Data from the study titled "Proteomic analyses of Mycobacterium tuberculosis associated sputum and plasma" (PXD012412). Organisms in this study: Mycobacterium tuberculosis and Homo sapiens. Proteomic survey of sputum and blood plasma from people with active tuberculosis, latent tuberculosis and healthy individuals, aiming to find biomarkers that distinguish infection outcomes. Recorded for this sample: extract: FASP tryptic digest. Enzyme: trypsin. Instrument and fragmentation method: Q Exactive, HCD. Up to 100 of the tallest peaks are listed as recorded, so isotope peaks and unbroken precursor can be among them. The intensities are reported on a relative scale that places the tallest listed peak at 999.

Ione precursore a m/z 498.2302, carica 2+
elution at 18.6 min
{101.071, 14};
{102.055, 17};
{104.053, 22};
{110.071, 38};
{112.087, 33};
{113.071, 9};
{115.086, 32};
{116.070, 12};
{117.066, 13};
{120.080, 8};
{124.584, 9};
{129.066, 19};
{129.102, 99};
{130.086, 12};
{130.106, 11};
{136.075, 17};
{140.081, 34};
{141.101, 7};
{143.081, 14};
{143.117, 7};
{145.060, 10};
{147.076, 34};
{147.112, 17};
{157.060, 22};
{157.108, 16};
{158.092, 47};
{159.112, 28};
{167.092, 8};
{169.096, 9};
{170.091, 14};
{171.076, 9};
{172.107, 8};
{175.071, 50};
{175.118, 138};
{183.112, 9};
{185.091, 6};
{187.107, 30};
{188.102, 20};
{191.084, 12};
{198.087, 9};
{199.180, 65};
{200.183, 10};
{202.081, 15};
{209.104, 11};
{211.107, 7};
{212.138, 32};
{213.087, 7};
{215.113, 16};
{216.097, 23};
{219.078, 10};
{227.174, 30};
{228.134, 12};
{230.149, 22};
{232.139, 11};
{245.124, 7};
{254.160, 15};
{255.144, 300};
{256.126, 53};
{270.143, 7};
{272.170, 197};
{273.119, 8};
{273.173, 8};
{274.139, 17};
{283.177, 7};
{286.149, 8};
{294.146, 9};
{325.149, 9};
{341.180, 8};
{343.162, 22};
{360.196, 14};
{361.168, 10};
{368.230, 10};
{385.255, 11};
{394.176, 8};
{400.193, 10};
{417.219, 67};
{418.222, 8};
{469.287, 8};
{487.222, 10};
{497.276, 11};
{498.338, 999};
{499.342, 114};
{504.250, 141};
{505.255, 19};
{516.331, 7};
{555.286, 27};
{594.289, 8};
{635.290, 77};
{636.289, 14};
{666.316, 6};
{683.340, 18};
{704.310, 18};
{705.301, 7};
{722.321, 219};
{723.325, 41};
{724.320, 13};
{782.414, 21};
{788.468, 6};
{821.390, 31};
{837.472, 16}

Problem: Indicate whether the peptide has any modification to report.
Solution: Modifications to report: none.

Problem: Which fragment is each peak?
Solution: 175.12 (y1), 232.14 (y2), 360.20 (y4), 417.22 (y5), 504.25 (y6), 635.29 (y7), 722.32 (y8), 821.39 (y9), 175.07 (b2), 274.14 (b3), 361.17 (b4), 157.11 (y1-H2O), 158.09 (y1-NH3), 215.11 (y2-NH3), 286.15 (y3-NH3), 400.19 (y5-NH3), 487.22 (y6-NH3), 704.31 (y8-H2O), 705.30 (y8-NH3), 157.06 (b2-H2O), 256.13 (b3-H2O), 343.16 (b4-H2O), 147.08 (a2), 202.08 (internal SGG), 273.12 (internal SGGA), 104.05 (immonium M), 112.09 (immonium R-NH3), 418.22 (y5 13C), 505.26 (y6 13C), 636.29 (y7 13C), 723.33 (y8 13C)

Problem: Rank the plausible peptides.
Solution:
1. SSVSMSGGAGR - 99%

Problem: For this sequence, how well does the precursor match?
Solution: Calculated m/z: 498.2324; error: -4.4 ppm.

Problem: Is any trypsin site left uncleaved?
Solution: No, none.